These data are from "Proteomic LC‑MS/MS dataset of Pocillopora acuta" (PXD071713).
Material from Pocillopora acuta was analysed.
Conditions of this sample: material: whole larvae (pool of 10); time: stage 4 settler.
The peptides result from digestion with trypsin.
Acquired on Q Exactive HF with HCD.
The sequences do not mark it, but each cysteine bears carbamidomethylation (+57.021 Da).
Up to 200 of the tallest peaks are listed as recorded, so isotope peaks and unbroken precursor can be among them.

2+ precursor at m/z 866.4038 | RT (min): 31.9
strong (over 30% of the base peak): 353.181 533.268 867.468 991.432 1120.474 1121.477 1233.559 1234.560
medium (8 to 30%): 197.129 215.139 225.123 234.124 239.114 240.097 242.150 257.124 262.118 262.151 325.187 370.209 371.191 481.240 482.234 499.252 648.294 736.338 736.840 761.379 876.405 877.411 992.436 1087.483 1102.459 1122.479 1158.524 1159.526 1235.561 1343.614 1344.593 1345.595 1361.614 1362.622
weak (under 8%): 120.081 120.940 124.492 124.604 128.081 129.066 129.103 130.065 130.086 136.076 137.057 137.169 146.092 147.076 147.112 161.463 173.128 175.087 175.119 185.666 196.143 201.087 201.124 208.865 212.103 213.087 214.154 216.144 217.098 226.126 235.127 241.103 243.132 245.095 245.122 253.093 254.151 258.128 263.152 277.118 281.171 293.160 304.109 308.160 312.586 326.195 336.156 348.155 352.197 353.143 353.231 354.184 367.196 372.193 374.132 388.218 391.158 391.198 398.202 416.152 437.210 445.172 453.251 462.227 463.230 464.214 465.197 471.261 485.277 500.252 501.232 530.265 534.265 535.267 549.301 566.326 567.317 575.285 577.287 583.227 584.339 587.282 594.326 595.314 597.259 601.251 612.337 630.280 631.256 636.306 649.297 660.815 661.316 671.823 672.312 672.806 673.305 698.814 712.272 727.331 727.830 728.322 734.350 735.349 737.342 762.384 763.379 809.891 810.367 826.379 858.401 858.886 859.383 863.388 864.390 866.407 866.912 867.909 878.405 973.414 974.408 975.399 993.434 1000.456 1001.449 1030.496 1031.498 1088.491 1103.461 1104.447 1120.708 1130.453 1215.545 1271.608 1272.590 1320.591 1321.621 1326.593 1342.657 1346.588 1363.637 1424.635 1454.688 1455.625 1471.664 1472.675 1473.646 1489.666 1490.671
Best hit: ELQQIEDDLDAAESR (99%)
Modifications: none | Elemental formula: C70H114N20O31 | Precursor mass error: -1.6 ppm | Explained intensity: 65% | Observed mass: 1730.793 Da | Stretches of unproven order: E1-L2, A12-E13
Identified fragments: y1 175.119, internal-AE 201.087, internal-LQ-CO 214.154, a2 215.139, a2 isotope 216.144, b2-H2O 225.123, b2-H2O isotope 226.126, internal-LQ 242.150, b2 243.132, y2-NH3 245.122, internal-QQ 257.124, internal-QQ isotope 258.128, y2 262.151, y2 isotope 263.152, b3-H2O 353.181, b3-H2O isotope 354.184, internal-LQQ 370.209, b3 371.191, b3 isotope 372.193, y4 462.227, y4 isotope 463.230, b4-H2O 481.240, b4 499.252, b4 isotope 500.252, y5 533.268, a5 584.339, b5-H2O 594.326, b5-NH3 595.314, b5 612.337, y6-H2O 630.280, y6 648.294, y6 isotope 649.297, y12-H2O++ 672.312, y13-H2O++ 736.338, y13-H2O++ isotope 736.840, y13-H2O++ 2nd isotope 737.342, y7 761.379, y7 isotope 762.384, y8-H2O 858.401, parent++ 866.407, parent++ isotope 866.912, y8 876.405, y8 isotope 877.411, y9-H2O 973.414, y9-NH3 974.408, y9 991.432, y9 isotope 992.436, y9 2nd isotope 993.434, y10-H2O 1102.459, y10-H2O isotope 1103.461, y10 1120.474, y10 isotope 1121.477, y10 2nd isotope 1122.479, y11-H2O 1215.545, y11 1233.559, y11 isotope 1234.560, y11 2nd isotope 1235.561, y12-H2O 1343.614, y12-NH3 1344.593, y12-NH3 isotope 1345.595, y12-NH3 2nd isotope 1346.588, y12 1361.614, y12 isotope 1362.622, y12 2nd isotope 1363.637, y13-H2O 1471.664, y13-H2O isotope 1472.675, y13 1489.666, y13 isotope 1490.671
Probable co-eluting peptide: NFEALASHEFGYGYK (2+), giving y1 147.112, b2 262.118, y3 367.196, b3 391.158, y4 530.265, b5 575.285, y5 587.282, y6 734.350, y7 863.388, y8 1000.456, y9 1087.483, y10 1158.524, y11 1271.608